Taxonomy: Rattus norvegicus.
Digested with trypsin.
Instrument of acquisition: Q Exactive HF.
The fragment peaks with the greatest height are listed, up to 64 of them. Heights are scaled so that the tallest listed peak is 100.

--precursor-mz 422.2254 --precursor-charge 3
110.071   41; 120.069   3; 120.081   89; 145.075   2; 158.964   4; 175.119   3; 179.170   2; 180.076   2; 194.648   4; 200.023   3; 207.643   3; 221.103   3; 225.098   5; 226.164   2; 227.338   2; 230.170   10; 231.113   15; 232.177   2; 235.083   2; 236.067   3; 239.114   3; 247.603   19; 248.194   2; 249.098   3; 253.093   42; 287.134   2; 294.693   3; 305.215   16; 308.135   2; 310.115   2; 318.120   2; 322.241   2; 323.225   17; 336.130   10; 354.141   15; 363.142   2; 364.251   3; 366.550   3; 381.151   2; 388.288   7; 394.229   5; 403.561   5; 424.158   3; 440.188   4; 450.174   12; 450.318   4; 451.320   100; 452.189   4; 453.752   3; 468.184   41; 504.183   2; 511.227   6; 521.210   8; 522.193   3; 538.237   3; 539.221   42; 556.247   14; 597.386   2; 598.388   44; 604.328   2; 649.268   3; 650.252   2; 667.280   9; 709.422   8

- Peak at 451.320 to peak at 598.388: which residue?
  A difference of 147.068 is observed; it matches phenylalanine (F), residue mass 147.068.

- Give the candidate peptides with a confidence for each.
  DHTNAQFK[TMTpro]
Estimated confidence: 0.99
Also possible: none found

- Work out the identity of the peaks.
  110.071 -> immonium H; 120.081 -> immonium F; 221.103 -> HT-H2O internal; 225.098 -> a2; 226.164 -> y1++; 235.083 -> b2-H2O; 239.114 -> HT internal; 253.093 -> b2; 287.134 -> TNA internal; 305.215 -> whole tag; 336.130 -> b3-H2O; 354.141 -> b3; 440.188 -> a4; 450.174 -> b4-H2O; 451.320 -> y1; 468.184 -> b4; 511.227 -> a5; 521.210 -> b5-H2O; 522.193 -> b5-NH3; 539.221 -> b5; 598.388 -> y2; 649.268 -> b6-H2O; 650.252 -> b6-NH3; 667.280 -> b6; 709.422 -> y3-NH3

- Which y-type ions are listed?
  y1 and y2.